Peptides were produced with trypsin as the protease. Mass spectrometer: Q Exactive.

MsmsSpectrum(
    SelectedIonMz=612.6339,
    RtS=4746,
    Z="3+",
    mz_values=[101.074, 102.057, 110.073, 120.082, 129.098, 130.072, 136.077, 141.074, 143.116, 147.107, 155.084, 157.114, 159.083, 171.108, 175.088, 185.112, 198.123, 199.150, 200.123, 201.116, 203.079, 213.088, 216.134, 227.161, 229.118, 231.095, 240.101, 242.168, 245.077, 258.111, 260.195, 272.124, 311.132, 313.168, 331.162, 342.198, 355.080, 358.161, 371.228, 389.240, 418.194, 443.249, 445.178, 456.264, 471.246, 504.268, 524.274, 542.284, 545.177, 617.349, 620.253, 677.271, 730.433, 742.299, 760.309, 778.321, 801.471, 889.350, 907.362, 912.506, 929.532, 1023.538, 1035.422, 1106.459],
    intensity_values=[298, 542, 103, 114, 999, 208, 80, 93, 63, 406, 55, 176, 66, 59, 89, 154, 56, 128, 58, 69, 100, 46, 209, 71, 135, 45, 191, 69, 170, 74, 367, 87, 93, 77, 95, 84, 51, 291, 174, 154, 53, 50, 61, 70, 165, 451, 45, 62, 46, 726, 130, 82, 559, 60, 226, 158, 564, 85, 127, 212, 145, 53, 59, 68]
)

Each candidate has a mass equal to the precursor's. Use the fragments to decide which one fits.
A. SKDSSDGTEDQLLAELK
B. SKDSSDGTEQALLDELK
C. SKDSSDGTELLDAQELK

B. Counting the matched b and y ions gives 10 for A, 16 for B and 10 for C.

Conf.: 99%
Peak annotations:
617.35 → y_5
801.47 → y_7
730.43 → y_6
504.27 → y_4
260.20 → y_2
358.16 → internal LDE
760.31 → b_8-H2O
912.51 → y_8-NH3
216.13 → b_2
371.23 → y_3-H2O
245.08 → internal DE
471.25 → internal LLDE
778.32 → b_8
389.24 → y_3
929.53 → y_8
229.12 → internal LD
620.25 → b_6
907.36 → b_9
331.16 → b_3
889.35 → b_9-H2O
677.27 → b_7
456.26 → y_8-H2O++
1106.46 → b_11
445.18 → b_9-H2O++
1035.42 → b_10
198.12 → b_2-H2O
418.19 → b_4